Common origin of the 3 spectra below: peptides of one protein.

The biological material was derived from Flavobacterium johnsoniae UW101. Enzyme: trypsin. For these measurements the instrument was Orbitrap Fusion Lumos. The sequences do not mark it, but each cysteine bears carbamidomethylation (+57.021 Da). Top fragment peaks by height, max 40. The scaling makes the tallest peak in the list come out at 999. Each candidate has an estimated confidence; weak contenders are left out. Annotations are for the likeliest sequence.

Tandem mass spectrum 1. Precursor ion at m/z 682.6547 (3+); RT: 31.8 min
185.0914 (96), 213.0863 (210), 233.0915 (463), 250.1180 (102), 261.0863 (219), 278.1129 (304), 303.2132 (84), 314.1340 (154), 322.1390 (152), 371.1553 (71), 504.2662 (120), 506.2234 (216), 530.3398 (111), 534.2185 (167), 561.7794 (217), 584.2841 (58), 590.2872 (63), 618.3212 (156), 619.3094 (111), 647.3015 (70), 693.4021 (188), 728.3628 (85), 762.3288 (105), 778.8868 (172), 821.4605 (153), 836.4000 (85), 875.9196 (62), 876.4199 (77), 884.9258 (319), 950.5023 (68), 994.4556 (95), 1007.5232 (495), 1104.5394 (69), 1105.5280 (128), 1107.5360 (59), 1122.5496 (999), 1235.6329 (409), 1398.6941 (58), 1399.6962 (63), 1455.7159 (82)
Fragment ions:
m/z 303.2132: y2 +RK
m/z 530.3398: y4 +NI
m/z 693.4021: y5 +Y
m/z 821.4605: y6 +Q
m/z 950.5023: y7 +E
m/z 1007.5232: y8 +G
m/z 504.2662: y8++
m/z 1122.5496: y9 +N[+0.9840]
m/z 561.7794: y9++
m/z 1235.6329: y10 +L
m/z 618.3212: y10++
m/z 1398.6941: y11 +Y
m/z 1455.7159: y12 +G
m/z 728.3628: y12++
m/z 778.8868: y13++ +T
m/z 836.4000: y14++ +D
m/z 884.9258: y15++ +P
m/z 590.2872: y15+++
m/z 278.1129: b2 +YN
m/z 1104.5394: y9-H2O
m/z 1105.5280: y9-NH3
m/z 875.9196: y15-H2O++
m/z 876.4199: y15-NH3++
m/z 261.0863: b2-NH3
m/z 250.1180: a2
m/z 185.0914: int PD-CO
m/z 213.0863: int PD
m/z 314.1340: int PDT
m/z 322.1390: int TGY
m/z 371.1553: int PDTG
m/z 534.2185: int PDTGY
m/z 647.3015: int PDTGYL
m/z 1399.6962: y11 M+1
Hits: {"YNPDTGYLN[+0.9840]GEQYNIRK": "secure"}

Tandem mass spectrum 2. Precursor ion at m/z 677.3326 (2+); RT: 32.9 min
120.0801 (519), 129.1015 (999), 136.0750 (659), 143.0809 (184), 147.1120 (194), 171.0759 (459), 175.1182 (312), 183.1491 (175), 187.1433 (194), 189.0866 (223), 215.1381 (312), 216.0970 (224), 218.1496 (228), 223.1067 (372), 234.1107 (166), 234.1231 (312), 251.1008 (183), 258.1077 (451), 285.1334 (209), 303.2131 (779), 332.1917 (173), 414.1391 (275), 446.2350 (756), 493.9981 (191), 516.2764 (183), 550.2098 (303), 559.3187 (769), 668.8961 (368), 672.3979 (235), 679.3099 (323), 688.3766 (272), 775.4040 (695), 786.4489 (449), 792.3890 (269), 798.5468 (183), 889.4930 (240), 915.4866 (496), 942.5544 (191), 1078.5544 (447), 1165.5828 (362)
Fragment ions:
m/z 147.1120: y1 +K
m/z 218.1496: y2 +A
m/z 332.1917: y3 +N
m/z 446.2350: y5 +GG
m/z 559.3187: y6 +L
m/z 672.3979: y7 +I
m/z 786.4489: y8 +N
m/z 915.4866: y9 +E
m/z 1078.5544: y10 +Y
m/z 1165.5828: y11 +S
m/z 189.0866: b2 +ST
m/z 129.1015: y1-H2O
m/z 171.0759: b2-H2O
m/z 258.1077: b3-H2O
m/z 550.2098: b5-H2O
m/z 223.1067: int SY-CO
m/z 251.1008: int SY
m/z 136.0750: imm Y
Hits: {"STSYENILGGNAK": "secure"}

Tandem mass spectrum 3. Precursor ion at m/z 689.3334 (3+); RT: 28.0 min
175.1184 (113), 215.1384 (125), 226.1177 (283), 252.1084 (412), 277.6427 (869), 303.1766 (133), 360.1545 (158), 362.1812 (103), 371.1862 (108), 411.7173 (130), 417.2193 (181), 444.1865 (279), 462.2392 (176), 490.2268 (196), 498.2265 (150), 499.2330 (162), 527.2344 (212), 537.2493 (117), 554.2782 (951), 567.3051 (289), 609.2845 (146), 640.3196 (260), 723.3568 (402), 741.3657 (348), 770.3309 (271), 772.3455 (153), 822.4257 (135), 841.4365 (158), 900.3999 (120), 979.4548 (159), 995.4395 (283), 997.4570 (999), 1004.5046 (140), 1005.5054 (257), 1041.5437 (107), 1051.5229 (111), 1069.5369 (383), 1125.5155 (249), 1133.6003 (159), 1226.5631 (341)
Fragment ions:
m/z 175.1184: y1 +R
m/z 303.1766: y2 +Q
m/z 417.2193: y3 +N
m/z 554.2782: y4 +H
m/z 277.6427: y4++
m/z 772.3455: y5 +W[+31.9898]
m/z 900.3999: y6 +Q
m/z 997.4570: y7 +P
m/z 499.2330: y7++
m/z 1125.5155: y9 +GA
m/z 1226.5631: y10 +T
m/z 252.1084: b2 +HN
m/z 527.2344: b4 +FQ
m/z 640.3196: b5 +L
m/z 741.3657: b6 +T
m/z 371.1862: b6++
m/z 1069.5369: b10
m/z 537.2493: y4-NH3
m/z 723.3568: b6-H2O
m/z 362.1812: b6-H2O++
m/z 822.4257: b7-H2O
m/z 411.7173: b7-H2O++
m/z 462.2392: b8-H2O++
m/z 1051.5229: b10-H2O
m/z 1041.5437: a10
m/z 215.1384: int LT
m/z 226.1177: int PQ
m/z 444.1865: int PQW[+31.9898]
Hits: {"HNFQLTVTGAPQW[+31.9898]HNQR": "probable"}

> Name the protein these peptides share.
SusC-like TonB-dependent receptor (Fjoh_0736, A5FLZ8).

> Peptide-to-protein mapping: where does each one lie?
HNFQLTVTGAPQWHNQR (308-324), YNPDTGYLNGEQYNIRK (346-362), STSYENILGGNAK (621-633).

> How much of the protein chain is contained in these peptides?
Covered: 47 of 942 residues = 5%.